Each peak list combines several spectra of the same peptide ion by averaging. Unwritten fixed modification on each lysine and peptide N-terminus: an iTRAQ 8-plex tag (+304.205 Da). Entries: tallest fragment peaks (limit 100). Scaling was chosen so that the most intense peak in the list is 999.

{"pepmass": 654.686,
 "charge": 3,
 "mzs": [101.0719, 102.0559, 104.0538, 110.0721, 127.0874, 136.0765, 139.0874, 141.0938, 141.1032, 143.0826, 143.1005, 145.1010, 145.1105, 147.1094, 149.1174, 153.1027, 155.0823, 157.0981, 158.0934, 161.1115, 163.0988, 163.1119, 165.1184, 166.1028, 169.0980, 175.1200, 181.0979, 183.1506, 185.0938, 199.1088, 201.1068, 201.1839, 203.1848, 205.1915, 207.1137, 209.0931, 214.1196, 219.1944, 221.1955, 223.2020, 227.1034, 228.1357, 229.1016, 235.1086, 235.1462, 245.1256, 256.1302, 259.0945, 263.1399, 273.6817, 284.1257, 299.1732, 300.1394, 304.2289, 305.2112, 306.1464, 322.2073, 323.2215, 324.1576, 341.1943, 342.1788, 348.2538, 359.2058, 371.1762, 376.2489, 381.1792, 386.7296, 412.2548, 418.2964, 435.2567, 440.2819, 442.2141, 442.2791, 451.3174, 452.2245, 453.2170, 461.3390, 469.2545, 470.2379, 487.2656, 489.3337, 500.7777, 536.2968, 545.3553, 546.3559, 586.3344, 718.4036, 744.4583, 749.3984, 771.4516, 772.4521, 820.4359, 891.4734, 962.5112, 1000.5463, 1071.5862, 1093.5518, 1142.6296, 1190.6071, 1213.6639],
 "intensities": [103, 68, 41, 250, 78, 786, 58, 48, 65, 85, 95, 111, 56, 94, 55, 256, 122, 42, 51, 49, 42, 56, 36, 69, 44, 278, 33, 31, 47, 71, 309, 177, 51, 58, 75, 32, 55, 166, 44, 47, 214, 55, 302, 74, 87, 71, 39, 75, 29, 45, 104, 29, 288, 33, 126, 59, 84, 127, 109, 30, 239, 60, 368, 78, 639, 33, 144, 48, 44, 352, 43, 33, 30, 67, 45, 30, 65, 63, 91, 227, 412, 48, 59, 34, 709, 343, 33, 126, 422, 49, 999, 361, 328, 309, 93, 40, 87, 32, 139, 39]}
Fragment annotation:
175.1200: y1 +R
359.2058: y3 +PS
487.2656: y4 +Q
586.3344: y5 +V
749.3984: y6 +Y
820.4359: y7 +A
891.4734: y8 +A
962.5112: y9 +A
1093.5518: y10 +M
1190.6071: y11 +P
376.2489: b1 +A
489.3337: b2 +L
546.3559: b3 +G
772.4521: b5 +PE
1000.5463: b7 +PM
1071.5862: b8 +A
1142.6296: b9 +A
1213.6639: b10 +A
158.0934: y1-NH3
245.1256: y2-NH3
341.1943: y3-H2O
342.1788: y3-NH3
469.2545: y4-H2O
470.2379: y4-NH3
348.2538: a1
461.3390: a2
744.4583: a5
127.0874: GP-CO internal
143.0826: AA internal
155.0823: GP internal
157.0981: PS-CO internal
185.0938: PS internal
199.1088: PE-CO internal
201.1068: PM-CO internal
207.1137: AY-CO internal
209.0931: PE-H2O internal
214.1196: AAA internal
227.1034: PE internal
228.1357: VQ internal
229.1016: PM internal
235.1086: AY internal
235.1462: YV-CO internal
263.1399: YV internal
284.1257: GPE internal
300.1394: PMA internal
306.1464: AAY internal
324.1576: PEP internal
371.1762: PMAA internal
381.1792: GPEP internal
442.2141: PMAAA internal
101.0719: Q immonium
102.0559: E immonium
104.0538: M immonium
136.0765: Y immonium
305.2112: whole tag
Candidate sequences: {"ALGPEPMAAAYVQPSR": "almost certain, 99%"}
PTMs: only the fixed ones
Chemical formula: C80[13C]7H140N23[15N]O25S
Share of listed intensity explained: 75%
Order not fixed by the main ion series: P4-E5, P14-S15

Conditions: This one is from Escherichia coli. Fragment ions were generated by HCD.